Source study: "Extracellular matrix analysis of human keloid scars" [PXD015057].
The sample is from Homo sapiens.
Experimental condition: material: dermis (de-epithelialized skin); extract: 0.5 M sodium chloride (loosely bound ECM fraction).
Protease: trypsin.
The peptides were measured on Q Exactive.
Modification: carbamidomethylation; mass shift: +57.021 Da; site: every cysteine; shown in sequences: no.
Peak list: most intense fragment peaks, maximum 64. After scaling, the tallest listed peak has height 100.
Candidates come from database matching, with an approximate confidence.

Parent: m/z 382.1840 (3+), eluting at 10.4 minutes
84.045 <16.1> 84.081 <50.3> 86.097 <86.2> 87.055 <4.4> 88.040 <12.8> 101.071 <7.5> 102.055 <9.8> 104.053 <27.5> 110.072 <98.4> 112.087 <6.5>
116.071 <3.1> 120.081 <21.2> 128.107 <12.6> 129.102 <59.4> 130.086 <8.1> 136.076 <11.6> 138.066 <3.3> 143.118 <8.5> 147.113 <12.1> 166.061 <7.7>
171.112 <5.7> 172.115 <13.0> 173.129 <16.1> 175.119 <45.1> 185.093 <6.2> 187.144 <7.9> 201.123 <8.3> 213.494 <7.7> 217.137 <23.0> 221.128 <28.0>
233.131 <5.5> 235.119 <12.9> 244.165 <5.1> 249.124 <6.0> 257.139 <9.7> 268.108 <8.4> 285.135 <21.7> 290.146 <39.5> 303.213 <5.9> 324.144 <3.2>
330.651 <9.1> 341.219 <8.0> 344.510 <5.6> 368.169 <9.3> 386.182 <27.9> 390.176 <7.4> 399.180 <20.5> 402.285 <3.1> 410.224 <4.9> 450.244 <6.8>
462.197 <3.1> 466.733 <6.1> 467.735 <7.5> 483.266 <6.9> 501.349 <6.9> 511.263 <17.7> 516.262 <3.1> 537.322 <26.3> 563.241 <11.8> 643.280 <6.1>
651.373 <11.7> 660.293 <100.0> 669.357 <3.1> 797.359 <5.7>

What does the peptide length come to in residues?
10 residues in total.

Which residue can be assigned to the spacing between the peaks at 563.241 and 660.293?
Difference 97.052, in line with proline (P) (residue mass 97.053).

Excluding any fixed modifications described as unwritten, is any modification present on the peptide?
Negative.

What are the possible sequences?
VTFHPTGDDR
Match confidence: 99%
Also possible: -

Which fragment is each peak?
175.119	y(1) +R
290.146	y(2) +D
462.197	y(4) +GD
563.241	y(5) +T
660.293	y(6) +P
330.651	y(6)++
797.359	y(7) +H
399.180	y(7)++
201.123	b(2) +VT
390.176	y(7)-H2O++
173.129	a(2)
368.169	internal TFH-H2O
386.182	internal TFH
88.040	immonium D
110.072	immonium H
112.087	immonium R-NH3
120.081	immonium F

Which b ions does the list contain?
b2.

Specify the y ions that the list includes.
y1, y2, y4, y5, y6 and y7.